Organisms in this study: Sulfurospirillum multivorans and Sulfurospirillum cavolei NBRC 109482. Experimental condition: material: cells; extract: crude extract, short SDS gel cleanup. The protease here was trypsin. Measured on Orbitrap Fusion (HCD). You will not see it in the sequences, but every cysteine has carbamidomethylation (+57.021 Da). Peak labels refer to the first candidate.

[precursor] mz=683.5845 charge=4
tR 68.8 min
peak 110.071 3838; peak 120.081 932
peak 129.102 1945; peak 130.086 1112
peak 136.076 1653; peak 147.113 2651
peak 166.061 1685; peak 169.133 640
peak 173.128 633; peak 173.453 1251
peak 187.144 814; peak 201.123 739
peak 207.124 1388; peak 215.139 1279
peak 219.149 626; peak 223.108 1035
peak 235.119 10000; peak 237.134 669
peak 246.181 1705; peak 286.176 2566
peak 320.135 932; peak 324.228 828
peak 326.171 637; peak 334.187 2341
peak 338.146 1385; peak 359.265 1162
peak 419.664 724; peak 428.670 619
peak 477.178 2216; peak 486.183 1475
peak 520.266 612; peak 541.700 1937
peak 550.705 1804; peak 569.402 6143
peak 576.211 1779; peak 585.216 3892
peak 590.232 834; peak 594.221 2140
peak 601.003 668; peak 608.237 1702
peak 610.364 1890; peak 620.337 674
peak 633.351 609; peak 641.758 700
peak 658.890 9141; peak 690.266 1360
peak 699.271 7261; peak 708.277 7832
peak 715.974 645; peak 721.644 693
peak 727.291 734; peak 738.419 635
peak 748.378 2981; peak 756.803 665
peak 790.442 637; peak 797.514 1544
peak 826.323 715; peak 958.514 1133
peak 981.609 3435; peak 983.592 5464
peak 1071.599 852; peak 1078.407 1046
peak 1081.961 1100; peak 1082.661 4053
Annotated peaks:
y1 +K	147.113
y2 +V	246.181
y3 +L	359.265
y5 +PI	569.402
y7 +LD	797.514
y8 +W	983.592
y9 +V	1082.661
y10(2+) +H	610.364
y11(2+) +P	658.890
b3 +EAH	338.146
b5 +HD	590.232
b6 +H	727.291
b7(2+) +E	428.670
b8(2+) +D	486.183
b9(2+) +E	550.705
b10(2+) +S	594.221
b12(2+) +LD	708.277
b13(2+) +P	756.803
b18(2+)	1081.961
b18(3+)	721.644
y1-H2O	129.102
y1-NH3	130.086
b3-H2O	320.135
b7-H2O(2+)	419.664
b8-H2O(2+)	477.178
b9-H2O(2+)	541.700
b10-H2O(2+)	585.216
b11-H2O(2+)	641.758
b12-H2O(2+)	699.271
internal SL-CO	173.128
internal SL	201.123
internal PH-CO	207.124
internal PH	235.119
internal HV	237.134
internal PIL	324.228
internal LDP	326.171
internal PHV	334.187
internal PHVW	520.266
internal PHVWL	633.351
internal PHVWLD	748.378
imm(H)	110.071
Best candidate: EAHHDHEDESLDPHVWLDPILVK (confidence 99%)
Modifications: none | Calculated monoisotopic mass: 2730.3038 Da | Precursor mass error: +1.9 ppm | Share of listed intensity explained: 78% | Order taken from the database: E1-H3, H4-D5, L11-D12, L17-D18, P19-I20